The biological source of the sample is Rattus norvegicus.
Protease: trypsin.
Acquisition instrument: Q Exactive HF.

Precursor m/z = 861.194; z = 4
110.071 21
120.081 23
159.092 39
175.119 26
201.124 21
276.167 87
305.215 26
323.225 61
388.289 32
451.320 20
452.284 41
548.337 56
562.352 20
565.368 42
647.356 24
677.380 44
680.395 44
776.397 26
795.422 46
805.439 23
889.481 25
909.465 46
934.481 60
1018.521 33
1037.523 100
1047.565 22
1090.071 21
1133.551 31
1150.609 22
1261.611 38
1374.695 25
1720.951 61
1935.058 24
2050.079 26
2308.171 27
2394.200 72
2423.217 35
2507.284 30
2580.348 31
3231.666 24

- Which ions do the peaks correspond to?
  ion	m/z
y(1)	175.119
y(5)	647.356
y(6)	776.397
y(7)	889.481
y(8)	1018.521
y(9)	1133.551
y(10)	1261.611
y(11)	1374.695
y(13)	1935.058
y(14)	2050.079
y(15)²⁺	1090.071
y(16)	2308.171
b(2)	548.337
b(3)	677.380
b(4)	805.439
b(5)	934.481
b(6)	1047.565
cleaved tag	305.215

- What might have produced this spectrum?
  * DK[TMTpro]EQELSEEDK[TMTpro]QLQDELEMLVER, secure

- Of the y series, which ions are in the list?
  y1, y5, y6, y7, y8, y9, y10, y11, y13, y14, y15 and y16.

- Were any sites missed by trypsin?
  n = 2; after K2 and K11.